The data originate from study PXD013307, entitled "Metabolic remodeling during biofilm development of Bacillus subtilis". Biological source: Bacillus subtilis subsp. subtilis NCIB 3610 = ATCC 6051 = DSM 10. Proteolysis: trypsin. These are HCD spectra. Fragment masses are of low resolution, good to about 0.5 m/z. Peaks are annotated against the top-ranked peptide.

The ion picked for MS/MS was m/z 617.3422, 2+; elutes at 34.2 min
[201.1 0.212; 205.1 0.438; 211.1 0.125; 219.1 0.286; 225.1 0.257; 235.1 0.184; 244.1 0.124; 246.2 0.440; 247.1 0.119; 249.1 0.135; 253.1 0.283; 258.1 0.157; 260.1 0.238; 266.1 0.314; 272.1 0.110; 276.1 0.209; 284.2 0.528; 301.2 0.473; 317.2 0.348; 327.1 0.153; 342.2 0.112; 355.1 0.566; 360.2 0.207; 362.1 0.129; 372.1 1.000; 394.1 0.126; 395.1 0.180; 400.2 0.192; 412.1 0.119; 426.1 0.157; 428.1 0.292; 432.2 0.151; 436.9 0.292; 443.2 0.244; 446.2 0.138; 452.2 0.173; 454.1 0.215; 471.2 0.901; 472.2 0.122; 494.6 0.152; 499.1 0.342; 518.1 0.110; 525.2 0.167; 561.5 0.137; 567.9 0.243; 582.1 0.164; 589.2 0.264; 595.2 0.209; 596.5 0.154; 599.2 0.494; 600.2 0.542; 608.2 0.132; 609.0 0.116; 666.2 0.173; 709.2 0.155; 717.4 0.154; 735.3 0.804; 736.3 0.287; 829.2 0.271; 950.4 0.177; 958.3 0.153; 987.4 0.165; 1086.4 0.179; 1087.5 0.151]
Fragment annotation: 219.1 is a2, 266.1 is y2-H2O, 284.2 is y2, 355.1 is b6++, 362.1 is b3, 394.1 is y3-H2O, 395.1 is y3-NH3, 412.1 is y3, 436.9 is y7++, 471.2 is a4, 499.1 is b4, 525.2 is y4, 567.9 is y9++, 608.2 is prec-H2O++, 709.2 is b6, 735.3 is y6, 736.3 is y6 isotope, 950.4 is b8, 987.4 is y8
Candidate: VFDHPLIQHK
Match probability: 99%
Modified residues: none | Molecular formula: C58H88N16O14 | Theoretical neutral mass: 1232.6666 Da | Precursor error: +2.6 ppm | From protein: Uracil phosphoribosyltransferase (upp, P39149) | Residues: 6-15 | Organism: Bacillus subtilis | Termini: one end was not made by the enzyme | Residues whose order the peaks leave open: P5-L6, H9-K10